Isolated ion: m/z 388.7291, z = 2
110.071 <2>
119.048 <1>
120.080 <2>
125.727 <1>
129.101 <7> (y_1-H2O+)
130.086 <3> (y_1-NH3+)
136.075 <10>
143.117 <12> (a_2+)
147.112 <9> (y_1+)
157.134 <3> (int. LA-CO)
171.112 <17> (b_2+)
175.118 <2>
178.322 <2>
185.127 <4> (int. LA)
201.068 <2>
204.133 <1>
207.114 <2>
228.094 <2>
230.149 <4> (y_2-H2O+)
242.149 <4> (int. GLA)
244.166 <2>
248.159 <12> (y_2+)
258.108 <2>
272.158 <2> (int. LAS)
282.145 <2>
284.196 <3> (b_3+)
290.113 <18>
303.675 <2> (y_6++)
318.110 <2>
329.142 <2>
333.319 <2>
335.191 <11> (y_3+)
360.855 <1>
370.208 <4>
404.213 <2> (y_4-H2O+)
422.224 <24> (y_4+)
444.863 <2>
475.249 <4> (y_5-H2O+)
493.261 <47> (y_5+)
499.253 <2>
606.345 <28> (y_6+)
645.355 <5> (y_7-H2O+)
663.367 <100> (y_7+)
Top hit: LGLASSTK
Assignment confidence: 0.99
Also possible: none
PTMs: none; Formula: C33H61N9O12; Calculated monoisotopic mass: 775.4440 Da; Precursor error: -0.4 ppm; Neutral mass: 775.444 Da; Peptide ends: one end was not made by the enzyme; Stretches of unproven order: none

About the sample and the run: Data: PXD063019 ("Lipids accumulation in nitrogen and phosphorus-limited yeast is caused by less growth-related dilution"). The study's record names Yarrowia lipolytica and Rhodotorula toruloides. Sample conditions: strain: IFO0880; material: cells; method: label-free data-dependent acquisition, Orbitrap Fusion Lumos. Proteins were proteolysed with trypsin. For these spectra the fragmentation method was HCD.